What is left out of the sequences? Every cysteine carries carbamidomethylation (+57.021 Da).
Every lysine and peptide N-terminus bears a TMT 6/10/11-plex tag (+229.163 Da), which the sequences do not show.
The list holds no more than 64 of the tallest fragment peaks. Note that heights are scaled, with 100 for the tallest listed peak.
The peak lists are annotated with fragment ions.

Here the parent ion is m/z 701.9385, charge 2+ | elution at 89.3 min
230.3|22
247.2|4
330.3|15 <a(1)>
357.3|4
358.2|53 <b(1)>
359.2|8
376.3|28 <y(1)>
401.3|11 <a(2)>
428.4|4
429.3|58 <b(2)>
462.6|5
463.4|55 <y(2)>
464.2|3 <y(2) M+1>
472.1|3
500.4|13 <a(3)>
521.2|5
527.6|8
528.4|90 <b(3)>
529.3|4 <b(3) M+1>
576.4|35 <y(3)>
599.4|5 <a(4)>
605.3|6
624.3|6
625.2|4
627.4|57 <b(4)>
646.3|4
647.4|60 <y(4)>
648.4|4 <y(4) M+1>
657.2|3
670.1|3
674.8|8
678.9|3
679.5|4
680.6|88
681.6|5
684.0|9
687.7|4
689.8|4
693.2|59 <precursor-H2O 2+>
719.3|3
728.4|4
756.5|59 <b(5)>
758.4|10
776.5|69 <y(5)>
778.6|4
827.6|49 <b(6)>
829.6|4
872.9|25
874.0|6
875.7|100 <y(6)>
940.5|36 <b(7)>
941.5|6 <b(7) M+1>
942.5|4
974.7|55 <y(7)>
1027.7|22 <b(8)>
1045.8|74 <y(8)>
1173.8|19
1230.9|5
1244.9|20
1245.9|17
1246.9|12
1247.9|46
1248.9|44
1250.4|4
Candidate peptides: {"QAVVEALSK": 0.99}
Chemical formula: C57[13C]8H113N13[15N]2O18 | Calculated mass: 1401.8597 Da | Mass error: +1.9 ppm | Matched intensity: 70% | Bonds covered: 8 of 8 | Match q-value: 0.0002 | Protein match: signal-recognition-particle GTPase (PAPYR_2106, A0ABQ8UQT5) | Order taken from the database: none

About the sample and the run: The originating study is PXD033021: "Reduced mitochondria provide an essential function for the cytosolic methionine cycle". Sample origin: Paratrimastix pyriformis. Sample conditions: material: cells; tmt channels: differential centrifugation subcellular fractions (LOPIT). Enzyme: trypsin. The fragmentation method was CID, and the measurements were made on Orbitrap Fusion. Fragment masses are of low resolution, good to about 0.5 m/z.